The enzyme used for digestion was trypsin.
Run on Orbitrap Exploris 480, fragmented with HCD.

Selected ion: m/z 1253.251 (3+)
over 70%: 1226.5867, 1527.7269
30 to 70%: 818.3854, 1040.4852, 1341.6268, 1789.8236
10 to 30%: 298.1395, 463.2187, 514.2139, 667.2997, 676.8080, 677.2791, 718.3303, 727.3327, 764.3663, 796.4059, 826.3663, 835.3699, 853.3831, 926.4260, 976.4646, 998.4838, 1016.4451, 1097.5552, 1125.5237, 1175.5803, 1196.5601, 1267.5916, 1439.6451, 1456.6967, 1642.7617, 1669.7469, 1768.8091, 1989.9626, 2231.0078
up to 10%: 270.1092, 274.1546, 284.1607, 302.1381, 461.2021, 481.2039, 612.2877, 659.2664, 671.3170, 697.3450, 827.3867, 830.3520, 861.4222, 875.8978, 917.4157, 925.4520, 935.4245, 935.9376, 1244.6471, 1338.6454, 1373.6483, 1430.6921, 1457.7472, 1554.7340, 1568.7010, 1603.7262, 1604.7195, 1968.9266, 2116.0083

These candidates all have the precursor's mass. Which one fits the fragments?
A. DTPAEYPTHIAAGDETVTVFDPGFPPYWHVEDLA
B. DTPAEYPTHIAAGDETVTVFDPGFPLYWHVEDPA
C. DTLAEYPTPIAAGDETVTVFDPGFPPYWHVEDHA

DTPAEYPTHIAAGDETVTVFDPGFPLYWHVEDPA (B). Count of matched b and y ions: 22 for A, 26 for B and 0 for C.

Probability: 99%
Peak labels: 1527.7269 = y(13), 1226.5867 = y(10), 1789.8236 = y(15), 2231.0078 = b(21), 667.2997 = y(6), 764.3663 = y(13) 2+, 926.4260 = b(18)-H2O 2+, 1642.7617 = y(14), 298.1395 = int. PAE, 1196.5601 = b(11), 1267.5916 = b(12), 853.3831 = y(7), 1768.8091 = b(17), 826.3663 = b(16)-H2O 2+, 835.3699 = b(16) 2+, 1125.5237 = b(10), 1016.4451 = y(8), 1439.6451 = b(14), 514.2139 = b(5), 1669.7469 = b(16), 677.2791 = b(6), 1989.9626 = y(17), 463.2187 = int. TVFD, 935.9376 = y(16)-H2O 2+, 1568.7010 = b(15), 481.2039 = int. HVED, 659.2664 = b(6)-H2O, 1373.6483 = y(11), 875.8978 = b(17)-H2O 2+, 935.4245 = b(18) 2+, 697.3450 = int. PLYWH, 461.2021 = int. PAEY, 1430.6921 = y(12), 2116.0083 = b(20), 302.1381 = y(3), 1968.9266 = b(19), 270.1092 = int. DPG